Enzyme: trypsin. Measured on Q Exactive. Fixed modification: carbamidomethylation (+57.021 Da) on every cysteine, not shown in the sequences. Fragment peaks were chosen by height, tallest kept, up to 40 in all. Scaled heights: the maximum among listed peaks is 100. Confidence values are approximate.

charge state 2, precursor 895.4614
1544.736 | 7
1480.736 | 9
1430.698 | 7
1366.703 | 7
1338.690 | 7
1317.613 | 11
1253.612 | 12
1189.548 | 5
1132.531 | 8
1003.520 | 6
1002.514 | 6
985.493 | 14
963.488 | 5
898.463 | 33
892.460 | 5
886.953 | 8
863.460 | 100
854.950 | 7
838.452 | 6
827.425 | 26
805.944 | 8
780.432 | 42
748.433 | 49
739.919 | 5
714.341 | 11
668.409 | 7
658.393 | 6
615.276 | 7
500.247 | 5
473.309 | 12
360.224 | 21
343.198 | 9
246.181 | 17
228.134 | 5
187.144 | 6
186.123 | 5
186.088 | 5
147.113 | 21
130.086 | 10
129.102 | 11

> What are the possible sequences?
DDLRDVLASM[Oxidation]GQLNVK
Estimated probability: 0.99

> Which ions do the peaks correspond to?
129.102 [y1-H2O] | 130.086 [y1-NH3] | 147.113 [y1] | 186.088 [int GQ] | 228.134 [int LN] | 246.181 [y2] | 343.198 [y3-NH3] | 360.224 [y3] | 473.309 [y4] | 500.247 [b4] | 615.276 [b5] | 658.393 [y6] | 714.341 [b6] | 748.433 [y14-CH4SO++] | 780.432 [y14++] | 827.425 [b7] | 863.460 [precursor-CH4SO++] | 886.953 [precursor-NH3++] | 892.460 [y8] | 898.463 [b8] | 963.488 [y9] | 985.493 [b9] | 1132.531 [b10] | 1189.548 [b11] | 1253.612 [b12-CH4SO] | 1317.613 [b12] | 1366.703 [b13-CH4SO] | 1430.698 [b13] | 1480.736 [b14-CH4SO] | 1544.736 [b14]

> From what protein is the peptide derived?
Myosin regulatory light chain 2, skeletal muscle isoform A (mylpfa, O93409), residues 49 to 64.

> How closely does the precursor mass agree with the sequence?
Using the theoretical m/z of 895.4593, one obtains an error of +2.4 ppm.